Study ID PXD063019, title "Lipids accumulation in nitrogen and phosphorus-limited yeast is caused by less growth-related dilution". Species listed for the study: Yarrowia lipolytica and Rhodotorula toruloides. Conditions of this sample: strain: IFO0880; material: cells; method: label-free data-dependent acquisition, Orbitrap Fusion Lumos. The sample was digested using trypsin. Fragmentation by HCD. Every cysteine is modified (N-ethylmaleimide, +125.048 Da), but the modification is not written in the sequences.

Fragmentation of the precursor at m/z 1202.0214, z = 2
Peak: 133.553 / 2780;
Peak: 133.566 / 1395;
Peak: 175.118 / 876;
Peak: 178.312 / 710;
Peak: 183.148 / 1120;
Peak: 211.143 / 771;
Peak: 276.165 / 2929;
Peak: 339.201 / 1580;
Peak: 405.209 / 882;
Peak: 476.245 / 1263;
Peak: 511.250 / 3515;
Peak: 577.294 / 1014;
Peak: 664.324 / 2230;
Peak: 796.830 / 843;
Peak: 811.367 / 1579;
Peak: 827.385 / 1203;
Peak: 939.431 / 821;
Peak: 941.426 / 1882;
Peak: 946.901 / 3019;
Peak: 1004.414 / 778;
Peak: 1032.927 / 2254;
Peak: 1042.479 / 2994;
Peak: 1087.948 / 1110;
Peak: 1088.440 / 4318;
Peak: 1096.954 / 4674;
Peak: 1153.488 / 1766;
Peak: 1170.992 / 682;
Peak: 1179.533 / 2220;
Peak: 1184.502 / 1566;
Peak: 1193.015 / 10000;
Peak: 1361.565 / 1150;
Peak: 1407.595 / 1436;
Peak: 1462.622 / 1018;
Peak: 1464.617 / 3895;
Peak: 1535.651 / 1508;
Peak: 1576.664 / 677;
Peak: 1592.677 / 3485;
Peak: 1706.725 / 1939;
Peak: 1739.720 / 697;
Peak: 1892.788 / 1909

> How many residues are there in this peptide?
Number of residues: 21.

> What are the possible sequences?
1. PLQGDWNGAGCHTNYSTAETR (confident, 99%)

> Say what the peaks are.
175.12 y(1) | 183.15 a(2) | 211.14 b(2) | 276.17 y(2) | 339.20 b(3) | 405.21 y(3) | 476.25 y(4) | 511.25 b(5) | 577.29 y(5) | 664.32 y(6) | 796.83 y(14)^2 | 811.37 b(7) | 827.39 y(7) | 939.43 b(9) | 941.43 y(8) | 946.90 y(16)^2 | 1004.41 y(17)^2 | 1032.93 y(18)^2 | 1042.48 y(9) | 1087.95 y(19)-H2O^2 | 1088.44 y(19)-NH3^2 | 1096.95 y(19)^2 | 1153.49 y(20)^2 | 1179.53 y(10) | 1193.02 prec-H2O^2 | 1361.57 b(12) | 1407.60 y(11) | 1462.62 b(13) | 1464.62 y(12) | 1535.65 y(13) | 1576.66 b(14) | 1592.68 y(14) | 1706.73 y(15) | 1739.72 b(15) | 1892.79 y(16)

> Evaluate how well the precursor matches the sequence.
The calculated m/z comes out at 1202.0246, for an error of -2.6 ppm.

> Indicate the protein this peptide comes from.
Glutamine synthetase (RHTO0S_13e04434g, A0A061BC96, Rhodotorula toruloides), residues 243 to 263 (not unique: other genes encoding it, 1).

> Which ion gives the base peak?
It is prec-H2O^2 at m/z 1193.015: the whole peptide after loss of water.